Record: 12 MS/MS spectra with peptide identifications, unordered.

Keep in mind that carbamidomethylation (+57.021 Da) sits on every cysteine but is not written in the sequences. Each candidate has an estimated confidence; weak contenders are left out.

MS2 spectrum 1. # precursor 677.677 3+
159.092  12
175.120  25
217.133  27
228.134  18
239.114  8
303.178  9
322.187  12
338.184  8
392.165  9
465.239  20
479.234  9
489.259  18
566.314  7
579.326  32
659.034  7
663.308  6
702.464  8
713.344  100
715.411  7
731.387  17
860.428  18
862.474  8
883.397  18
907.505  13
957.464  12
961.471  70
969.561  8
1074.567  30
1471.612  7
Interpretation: LAHPFM[Oxidation]PFITEEIWQR [0.99]
Elemental formula: C96H139N23O24S
Intensity explained: 64%
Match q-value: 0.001
Matched peaks:
* 159.092 = immonium W
* 175.120 = y1
* 303.178 = y2
* 322.187 = b3
* 392.165 = int PFM[Oxidation]
* 479.234 = b8(2+)
* 489.259 = y3
* 566.314 = b5
* 713.344 = b6
* 731.387 = y5
* 860.428 = y6
* 957.464 = b8
* 961.471 = y7
* 1074.567 = y8

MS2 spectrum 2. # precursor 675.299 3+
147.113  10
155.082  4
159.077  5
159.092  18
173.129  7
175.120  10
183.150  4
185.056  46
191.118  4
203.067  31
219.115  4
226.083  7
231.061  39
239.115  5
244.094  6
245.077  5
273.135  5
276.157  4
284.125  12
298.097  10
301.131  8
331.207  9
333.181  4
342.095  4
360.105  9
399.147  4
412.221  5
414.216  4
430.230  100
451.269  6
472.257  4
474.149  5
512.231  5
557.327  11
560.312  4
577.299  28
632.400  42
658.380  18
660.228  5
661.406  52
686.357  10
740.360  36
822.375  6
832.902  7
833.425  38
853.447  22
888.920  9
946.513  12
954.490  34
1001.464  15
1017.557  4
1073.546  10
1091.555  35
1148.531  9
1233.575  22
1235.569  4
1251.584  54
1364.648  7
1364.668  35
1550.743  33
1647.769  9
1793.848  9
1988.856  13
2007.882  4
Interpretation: DDENWLCHTLYFPGEK [0.99]
Elemental formula: C91H126N22O29S
Intensity explained: 64%
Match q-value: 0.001
Matched peaks:
* 147.113 = y1
* 155.082 = int PG
* 159.092 = immonium W
* 203.067 = a2
* 226.083 = int EN-18
* 231.061 = b2
* 239.115 = int HT
* 244.094 = int EN
* 245.077 = int DE
* 273.135 = int NW-28
* 276.157 = y2
* 284.125 = int PGE
* 298.097 = int CH
* 301.131 = int NW
* 333.181 = y3
* 342.095 = b3-18
* 360.105 = b3
* 399.147 = int CHT
* 412.221 = y4-18
* 414.216 = int NWL
* 430.230 = y4
* 474.149 = b4
* 512.231 = int LCHT
* 577.299 = y5
* 660.228 = b5
* 740.360 = y6
* 832.902 = y13(2+)
* 853.447 = y7
* 954.490 = y8
* 1073.546 = y9-18
* 1091.555 = y9
* 1233.575 = y10-18
* 1251.584 = y10
* 1364.668 = y11
* 1550.743 = y12
* 1647.769 = y13-17
* 1793.848 = y14

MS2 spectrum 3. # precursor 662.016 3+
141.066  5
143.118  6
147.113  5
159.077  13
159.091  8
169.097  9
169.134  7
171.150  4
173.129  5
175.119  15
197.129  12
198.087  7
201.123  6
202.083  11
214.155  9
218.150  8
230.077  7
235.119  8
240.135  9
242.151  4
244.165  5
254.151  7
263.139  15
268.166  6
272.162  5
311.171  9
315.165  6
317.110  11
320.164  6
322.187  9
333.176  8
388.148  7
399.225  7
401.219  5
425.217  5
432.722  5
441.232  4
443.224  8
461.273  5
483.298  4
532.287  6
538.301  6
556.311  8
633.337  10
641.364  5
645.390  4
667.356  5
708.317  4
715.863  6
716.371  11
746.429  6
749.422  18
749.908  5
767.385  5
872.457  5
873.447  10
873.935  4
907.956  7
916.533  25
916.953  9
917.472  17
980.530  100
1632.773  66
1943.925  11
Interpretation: ASGGDVGLTFVPHLTPM[Oxidation]IR [0.90]
Elemental formula: C88H142N24O26S
Intensity explained: 41%
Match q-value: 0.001
Matched peaks:
* 141.066 = b2-18
* 159.077 = b2
* 175.119 = y1
* 198.087 = b3-18
* 202.083 = int SGG
* 230.077 = int GGD
* 254.151 = int GLT-18
* 272.162 = int GLT
* 317.110 = int SGGD
* 388.148 = b5
* 461.273 = int LTFV
* 532.287 = y4
* 633.337 = y5
* 667.356 = b14-18(2+)
* 746.429 = y6
* 749.422 = y13(2+)
* 916.533 = y8-64
* 980.530 = y8

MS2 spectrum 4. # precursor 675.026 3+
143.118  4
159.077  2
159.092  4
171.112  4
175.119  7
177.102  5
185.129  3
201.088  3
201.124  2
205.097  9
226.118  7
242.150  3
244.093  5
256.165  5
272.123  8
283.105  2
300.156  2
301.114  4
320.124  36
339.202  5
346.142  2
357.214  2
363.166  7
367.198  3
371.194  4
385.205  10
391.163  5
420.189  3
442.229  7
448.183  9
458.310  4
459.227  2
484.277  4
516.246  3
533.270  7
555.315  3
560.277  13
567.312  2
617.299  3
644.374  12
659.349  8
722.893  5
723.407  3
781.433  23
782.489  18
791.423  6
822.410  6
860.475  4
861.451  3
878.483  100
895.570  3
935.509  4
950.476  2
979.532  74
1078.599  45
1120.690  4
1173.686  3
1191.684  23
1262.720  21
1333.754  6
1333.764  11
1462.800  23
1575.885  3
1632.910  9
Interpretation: FGDAGIEAALVTPHGEGLLR [0.99]
Elemental formula: C90H143N25O28
Intensity explained: 78%
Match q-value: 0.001
Matched peaks:
* 143.118 = int GI-28
* 171.112 = int GI
* 175.119 = y1
* 177.102 = a2
* 185.129 = int AL
* 201.088 = int EA
* 201.124 = int VT
* 205.097 = b2
* 242.150 = int AGI
* 244.093 = int GDA
* 256.165 = int AAL
* 272.123 = int EAA
* 300.156 = int GIE
* 301.114 = int GDAG
* 320.124 = b3
* 363.166 = a4
* 371.194 = int AGIE
* 385.205 = int IEAA
* 391.163 = b4
* 420.189 = a5
* 448.183 = b5
* 458.310 = y4
* 644.374 = y6
* 722.893 = y14-18(2+)
* 781.433 = y7
* 860.475 = y8-18
* 861.451 = y8-17
* 878.483 = y8
* 979.532 = y9
* 1078.599 = y10
* 1191.684 = y11
* 1262.720 = y12
* 1333.754 = y13
* 1462.800 = y14
* 1575.885 = y15
* 1632.910 = y16

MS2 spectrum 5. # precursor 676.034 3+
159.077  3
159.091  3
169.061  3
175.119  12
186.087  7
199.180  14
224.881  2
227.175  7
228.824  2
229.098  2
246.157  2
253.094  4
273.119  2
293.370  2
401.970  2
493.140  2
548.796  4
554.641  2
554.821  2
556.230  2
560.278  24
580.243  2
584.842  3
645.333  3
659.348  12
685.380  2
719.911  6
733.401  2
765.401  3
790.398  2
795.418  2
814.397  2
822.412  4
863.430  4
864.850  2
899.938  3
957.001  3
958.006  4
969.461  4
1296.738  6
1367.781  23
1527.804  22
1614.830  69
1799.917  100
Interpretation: LLGQSCAQQVAIRPESLR [0.90]
Elemental formula: C85H148N28O27S
Intensity explained: 70%
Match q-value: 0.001
Matched peaks:
* 175.119 = y1
* 186.087 = int GQ
* 199.180 = a2
* 227.175 = b2
* 273.119 = int GQS
* 584.842 = y10(2+)
* 863.430 = y15-17(2+)
* 957.001 = y17(2+)
* 1296.738 = y11
* 1367.781 = y12
* 1527.804 = y13
* 1614.830 = y14
* 1799.917 = y16

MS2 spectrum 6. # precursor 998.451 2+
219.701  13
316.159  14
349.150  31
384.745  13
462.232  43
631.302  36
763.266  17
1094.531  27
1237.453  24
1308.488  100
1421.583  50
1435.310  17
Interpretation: GYQLLIACSDDEPETER [0.90]
Elemental formula: C83H130N22O33S
Intensity explained: 73%
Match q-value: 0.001
Matched peaks:
* 349.150 = b3
* 462.232 = b4
* 631.302 = y5
* 1237.453 = y10
* 1308.488 = y11
* 1421.583 = y12

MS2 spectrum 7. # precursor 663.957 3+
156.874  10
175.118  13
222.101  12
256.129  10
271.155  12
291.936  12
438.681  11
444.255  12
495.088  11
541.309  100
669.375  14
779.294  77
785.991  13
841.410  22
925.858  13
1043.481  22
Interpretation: GEHPDDQPASDGDQPPATR [0.90]
Elemental formula: C80H120N26O34
Intensity explained: 81%
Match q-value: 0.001
Matched peaks:
* 175.118 = y1
* 256.129 = int PAS
* 271.155 = y5(2+)
* 438.681 = b8(2+)
* 444.255 = y4
* 541.309 = y5
* 669.375 = y6
* 779.294 = b7
* 841.410 = y8
* 1043.481 = y10

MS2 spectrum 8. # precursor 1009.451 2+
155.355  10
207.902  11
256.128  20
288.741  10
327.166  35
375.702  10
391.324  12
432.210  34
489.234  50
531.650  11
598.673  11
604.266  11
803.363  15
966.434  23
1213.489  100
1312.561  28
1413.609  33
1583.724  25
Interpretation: GVDYGLTVSCYQADEQGR [0.90]
Elemental formula: C84H128N24O32S
Intensity explained: 64%
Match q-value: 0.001
Matched peaks:
* 489.234 = y4
* 604.266 = y5
* 803.363 = y7
* 966.434 = y8
* 1213.489 = y10
* 1312.561 = y11
* 1413.609 = y12
* 1583.724 = y14

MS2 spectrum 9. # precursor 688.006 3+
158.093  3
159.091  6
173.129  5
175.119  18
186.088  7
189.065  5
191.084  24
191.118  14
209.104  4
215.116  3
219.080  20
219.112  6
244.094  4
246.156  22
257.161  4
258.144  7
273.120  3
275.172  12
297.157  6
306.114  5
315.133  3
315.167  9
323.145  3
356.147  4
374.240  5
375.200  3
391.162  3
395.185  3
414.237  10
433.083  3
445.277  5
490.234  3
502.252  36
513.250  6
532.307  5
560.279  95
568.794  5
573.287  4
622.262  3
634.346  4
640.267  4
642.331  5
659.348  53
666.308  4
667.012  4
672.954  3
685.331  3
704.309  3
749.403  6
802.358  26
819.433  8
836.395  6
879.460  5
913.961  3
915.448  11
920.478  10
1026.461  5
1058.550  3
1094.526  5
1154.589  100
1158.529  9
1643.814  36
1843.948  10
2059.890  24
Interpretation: M[Oxidation]ASLM[Oxidation]TQIPHTSAAQTVSR [0.90]
Elemental formula: C84H144N26O30S2
Intensity explained: 34%
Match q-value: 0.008
Matched peaks:
* 158.093 = y1-17
* 175.119 = y1
* 191.084 = a2
* 219.080 = b2
* 306.114 = b3
* 490.234 = int LM[Oxidation]TQ
* 568.794 = y11-18(2+)
* 634.346 = y12(2+)
* 819.433 = y8
* 913.961 = y17-17(2+)
* 920.478 = y9
* 1154.589 = y11
* 1643.814 = y15
* 1843.948 = y17

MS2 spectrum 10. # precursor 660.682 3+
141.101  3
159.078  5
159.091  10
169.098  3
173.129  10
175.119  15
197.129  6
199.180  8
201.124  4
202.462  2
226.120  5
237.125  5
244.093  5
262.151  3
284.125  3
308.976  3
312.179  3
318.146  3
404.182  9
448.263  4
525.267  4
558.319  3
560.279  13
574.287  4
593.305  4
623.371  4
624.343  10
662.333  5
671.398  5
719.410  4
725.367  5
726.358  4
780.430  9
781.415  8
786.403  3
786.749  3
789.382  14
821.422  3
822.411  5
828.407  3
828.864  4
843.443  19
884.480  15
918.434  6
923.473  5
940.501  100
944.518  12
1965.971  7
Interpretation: VPANEIVGM[Oxidation]LPGDLFVHR [0.99]
Elemental formula: C89H142N24O25S
Intensity explained: 50%
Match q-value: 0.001
Matched peaks:
* 141.101 = int PA-28
* 169.098 = int PA
* 175.119 = y1
* 197.129 = b2
* 244.093 = int NE
* 312.179 = y2
* 318.146 = int GM[Oxidation]L
* 525.267 = int PANEI
* 558.319 = y4
* 624.343 = b6
* 671.398 = y5
* 780.430 = b8
* 843.443 = y7
* 923.473 = y8-17
* 940.501 = y8

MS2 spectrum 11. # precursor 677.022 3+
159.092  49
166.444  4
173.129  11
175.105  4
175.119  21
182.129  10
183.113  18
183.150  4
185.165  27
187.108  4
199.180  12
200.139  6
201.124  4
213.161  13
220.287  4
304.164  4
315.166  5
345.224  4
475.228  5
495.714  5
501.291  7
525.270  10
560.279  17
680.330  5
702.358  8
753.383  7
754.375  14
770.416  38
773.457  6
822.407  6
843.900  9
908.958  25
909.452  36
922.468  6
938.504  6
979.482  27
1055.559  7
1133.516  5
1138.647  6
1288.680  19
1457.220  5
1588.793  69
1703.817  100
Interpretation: VLIDGQDTADLDEVTLRR [0.90]
Elemental formula: C85H145N25O32
Intensity explained: 57%
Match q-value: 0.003
Matched peaks:
* 173.129 = int VT-28
* 175.119 = y1
* 183.113 = int VT-18
* 185.165 = a2
* 201.124 = int VT
* 213.161 = b2
* 501.291 = y8(2+)
* 702.358 = y12(2+)
* 773.457 = y6
* 843.900 = y15-17(2+)
* 908.958 = y16(2+)
* 909.452 = y16(2+) isotope
* 1288.680 = y11
* 1588.793 = y14
* 1703.817 = y15

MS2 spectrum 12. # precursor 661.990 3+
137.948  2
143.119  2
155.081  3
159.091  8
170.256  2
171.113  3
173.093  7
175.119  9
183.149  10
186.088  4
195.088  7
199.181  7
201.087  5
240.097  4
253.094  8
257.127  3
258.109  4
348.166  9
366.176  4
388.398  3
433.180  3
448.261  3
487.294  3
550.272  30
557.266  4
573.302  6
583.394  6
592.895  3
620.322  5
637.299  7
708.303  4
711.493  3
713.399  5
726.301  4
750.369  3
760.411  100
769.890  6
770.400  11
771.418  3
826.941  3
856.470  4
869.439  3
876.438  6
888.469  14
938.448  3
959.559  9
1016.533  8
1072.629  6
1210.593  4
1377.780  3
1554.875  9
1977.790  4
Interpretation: AETGFGYIEQGAPLGNGFR [0.90]
Elemental formula: C89H130N24O28
Intensity explained: 52%
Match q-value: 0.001
Matched peaks:
* 143.119 = int LG-28
* 171.113 = int LG
* 173.093 = a2
* 175.119 = y1
* 186.088 = int QG
* 201.087 = b2
* 240.097 = int EQ-18
* 257.127 = int QGA
* 258.109 = int EQ
* 550.272 = y5
* 708.303 = b7-18
* 726.301 = b7
* 760.411 = y7
* 888.469 = y9
* 1016.533 = y10

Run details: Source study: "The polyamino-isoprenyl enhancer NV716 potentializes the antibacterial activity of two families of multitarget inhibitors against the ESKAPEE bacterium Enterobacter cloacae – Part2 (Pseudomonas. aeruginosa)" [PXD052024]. The sample analysed here came from Pseudomonas aeruginosa BWHPSA046. enzyme=trypsin. The instrument in this experiment was Q Exactive Plus. Where isotope peaks gave a fragment's charge, it was converted to its singly charged m/z.